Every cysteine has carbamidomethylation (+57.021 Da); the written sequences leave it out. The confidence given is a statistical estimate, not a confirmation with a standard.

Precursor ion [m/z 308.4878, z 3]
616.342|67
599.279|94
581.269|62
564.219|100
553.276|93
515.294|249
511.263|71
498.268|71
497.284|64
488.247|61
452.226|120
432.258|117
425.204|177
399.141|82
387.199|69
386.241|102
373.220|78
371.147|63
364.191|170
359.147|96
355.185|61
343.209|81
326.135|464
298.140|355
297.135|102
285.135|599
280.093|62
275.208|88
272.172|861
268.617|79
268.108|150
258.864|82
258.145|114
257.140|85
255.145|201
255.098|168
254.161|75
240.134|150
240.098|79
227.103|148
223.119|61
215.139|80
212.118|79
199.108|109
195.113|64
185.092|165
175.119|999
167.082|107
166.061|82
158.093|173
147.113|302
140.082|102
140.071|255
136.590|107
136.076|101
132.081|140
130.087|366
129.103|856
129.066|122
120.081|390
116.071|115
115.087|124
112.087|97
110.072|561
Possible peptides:
- KFCDTPR, high
Calculated monoisotopic mass: 922.4331 Da; Precursor mass error: +9.2 ppm; Share of listed intensity explained: 26%; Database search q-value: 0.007; Protein match: Chondroitin sulfate proteoglycan 5 (Cspg5, Q71M36); Location: 489-495; Protein's organism: Mus musculus; Observed mass: 922.442 Da
Peaks accounted for: 175.119 -> y1; 272.172 -> y2; 136.590 -> y2^2; 373.220 -> y3; 488.247 -> y4; 158.093 -> y1-17; 254.161 -> y2-18; 255.145 -> y2-17; 112.087 -> imm R-17; 120.081 -> imm F

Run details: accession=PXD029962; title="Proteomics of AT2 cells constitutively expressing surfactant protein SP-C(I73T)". The sample derives from Mus musculus. Recorded for this sample: strain: C57BL/6J; material: isolated lung alveolar type 2 cells; genotype: Sftpc I73T knock-in with Emc3 deletion in AT2 cells (I73T/CreERT;Emc3 flox/flox). Digestion of the proteins employed trypsin. The measurements used Q Exactive HF as the mass spectrometer and HCD for fragmentation.